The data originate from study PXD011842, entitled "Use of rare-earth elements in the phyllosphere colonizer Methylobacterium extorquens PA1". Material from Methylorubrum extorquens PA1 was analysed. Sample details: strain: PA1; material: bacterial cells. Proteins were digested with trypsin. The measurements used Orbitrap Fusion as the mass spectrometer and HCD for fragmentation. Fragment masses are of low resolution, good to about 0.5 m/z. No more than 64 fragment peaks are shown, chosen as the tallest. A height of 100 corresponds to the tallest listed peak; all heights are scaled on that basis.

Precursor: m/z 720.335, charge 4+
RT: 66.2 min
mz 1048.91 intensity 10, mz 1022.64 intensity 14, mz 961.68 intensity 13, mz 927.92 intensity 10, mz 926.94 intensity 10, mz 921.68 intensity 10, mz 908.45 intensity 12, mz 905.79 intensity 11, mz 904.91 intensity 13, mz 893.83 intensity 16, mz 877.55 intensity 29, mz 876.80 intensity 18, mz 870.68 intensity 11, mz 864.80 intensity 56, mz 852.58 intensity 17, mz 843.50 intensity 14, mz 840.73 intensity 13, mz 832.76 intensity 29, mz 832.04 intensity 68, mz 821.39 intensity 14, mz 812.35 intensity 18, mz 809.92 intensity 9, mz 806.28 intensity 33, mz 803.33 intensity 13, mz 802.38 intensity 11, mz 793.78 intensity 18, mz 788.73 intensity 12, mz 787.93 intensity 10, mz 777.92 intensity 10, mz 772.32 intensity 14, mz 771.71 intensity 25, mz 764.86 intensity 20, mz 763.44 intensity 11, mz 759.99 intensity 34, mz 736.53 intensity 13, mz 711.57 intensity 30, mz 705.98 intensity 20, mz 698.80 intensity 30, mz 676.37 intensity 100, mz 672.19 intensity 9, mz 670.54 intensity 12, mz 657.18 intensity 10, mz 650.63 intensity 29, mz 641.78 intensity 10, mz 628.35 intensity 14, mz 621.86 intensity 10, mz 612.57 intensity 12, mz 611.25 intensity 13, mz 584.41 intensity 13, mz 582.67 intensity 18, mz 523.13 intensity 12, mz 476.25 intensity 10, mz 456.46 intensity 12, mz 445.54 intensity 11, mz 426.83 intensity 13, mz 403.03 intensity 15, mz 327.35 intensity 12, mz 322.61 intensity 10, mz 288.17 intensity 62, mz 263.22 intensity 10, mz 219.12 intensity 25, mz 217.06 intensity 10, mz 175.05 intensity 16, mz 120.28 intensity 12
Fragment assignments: {"y1": 175.05, "y2": 288.17, "y3": 403.03, "y5++": 327.35, "y7++": 426.83, "y8++": 476.25, "y9": 1022.64, "y14++": 711.57, "y21+++": 759.99, "y23+++": 832.04, "b9++": 456.46, "b14++": 764.86, "y6-H2O": 763.44, "y7 or y16-H2O++": 852.58, "y24+++ or b25+++": 864.80}
Peptide call: SAQVSEGHDMDHYAADAAAVAQHLDLR
Confidence: near certain
Mods: none
Calculated mass: 2877.3100 Da
Explained intensity: 33%
Bonds covered: 12 of 26
Precursor neutral mass: 2877.311 Da